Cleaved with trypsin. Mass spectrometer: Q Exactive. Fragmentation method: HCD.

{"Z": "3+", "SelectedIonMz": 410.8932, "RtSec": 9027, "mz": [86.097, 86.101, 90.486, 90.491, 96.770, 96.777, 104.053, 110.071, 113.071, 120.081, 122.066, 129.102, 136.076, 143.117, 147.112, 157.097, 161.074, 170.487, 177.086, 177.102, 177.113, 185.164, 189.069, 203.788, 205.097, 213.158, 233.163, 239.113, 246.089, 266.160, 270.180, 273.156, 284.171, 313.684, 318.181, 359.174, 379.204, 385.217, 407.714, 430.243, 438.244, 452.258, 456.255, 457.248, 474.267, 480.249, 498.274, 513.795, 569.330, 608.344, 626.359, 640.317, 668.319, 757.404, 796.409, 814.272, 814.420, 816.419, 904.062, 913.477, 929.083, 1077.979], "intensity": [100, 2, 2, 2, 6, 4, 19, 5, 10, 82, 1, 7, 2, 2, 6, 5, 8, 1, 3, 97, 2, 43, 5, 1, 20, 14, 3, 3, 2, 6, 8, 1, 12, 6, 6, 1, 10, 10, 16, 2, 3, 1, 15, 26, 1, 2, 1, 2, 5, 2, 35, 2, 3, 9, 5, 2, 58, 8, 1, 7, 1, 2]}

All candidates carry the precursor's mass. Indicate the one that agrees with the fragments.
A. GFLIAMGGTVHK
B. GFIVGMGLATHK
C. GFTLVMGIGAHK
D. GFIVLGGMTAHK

B, that is, GFIVGMGLATHK. Matching the b and y ions to the spectrum gives 7 for A, 15 for B, 4 for C and 10 for D.

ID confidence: very high
What each peak is:
mz,ion
147.112,y1
284.171,y2
385.217,y3
456.255,y4
626.359,y6
313.684,y6(2+)
757.404,y7
379.204,y7(2+)
814.420,y8
407.714,y8(2+)
457.248,y9(2+)
513.795,y10(2+)
205.097,b2
318.181,b3
474.267,b5
129.102,y1-H2O
266.160,y2-H2O
438.244,y4-H2O
608.344,y6-H2O
796.409,y8-H2O
177.102,a2
157.097,internal-VG
161.074,internal-GM-CO
185.164,internal-IV-CO
189.069,internal-GM
213.158,internal-IV
239.113,internal-TH
246.089,internal-GMG
270.180,internal-IVG
359.174,internal-GMGL
86.097,Imm-L/I
104.053,Imm-M
110.071,Imm-H
120.081,Imm-F